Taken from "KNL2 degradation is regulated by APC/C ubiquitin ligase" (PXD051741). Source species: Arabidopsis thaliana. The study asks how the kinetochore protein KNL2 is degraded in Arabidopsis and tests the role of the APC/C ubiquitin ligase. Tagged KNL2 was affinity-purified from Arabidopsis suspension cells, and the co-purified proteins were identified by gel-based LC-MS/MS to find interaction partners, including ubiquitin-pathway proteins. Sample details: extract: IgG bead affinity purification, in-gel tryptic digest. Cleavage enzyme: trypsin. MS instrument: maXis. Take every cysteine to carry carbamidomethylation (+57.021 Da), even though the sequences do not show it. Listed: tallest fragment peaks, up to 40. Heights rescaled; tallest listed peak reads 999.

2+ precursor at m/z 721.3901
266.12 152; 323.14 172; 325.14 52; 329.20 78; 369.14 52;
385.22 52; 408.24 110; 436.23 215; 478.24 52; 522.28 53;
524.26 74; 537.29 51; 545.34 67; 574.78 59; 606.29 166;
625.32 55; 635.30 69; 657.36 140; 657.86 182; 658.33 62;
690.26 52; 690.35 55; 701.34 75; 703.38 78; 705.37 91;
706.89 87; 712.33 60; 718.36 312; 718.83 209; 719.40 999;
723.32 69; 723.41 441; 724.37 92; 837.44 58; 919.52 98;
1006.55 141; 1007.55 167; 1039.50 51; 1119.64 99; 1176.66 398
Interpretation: GAHGISTVSSLSVAR
Est. probability: 0.99
Lower-ranked matches: -
Elemental formula: C60H104N20O21; Theoretical neutral mass: 1440.7685 Da; Precursor mass error: -2.0 ppm; Explained intensity: 54%; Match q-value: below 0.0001; Neutral mass: 1440.766 Da; Residues the ladder does not order: G1-A2, T7-V8, L11-R15
Identified fragments:
719.40 → y7
1176.66 → y12
436.23 → b5
323.14 → b4
1007.55 → y10 13C
606.29 → b7-H2O
266.12 → b3
1006.55 → y10
657.36 → y13++
408.24 → a5
1119.64 → y11
919.52 → y9
705.37 → b8-H2O
545.34 → y5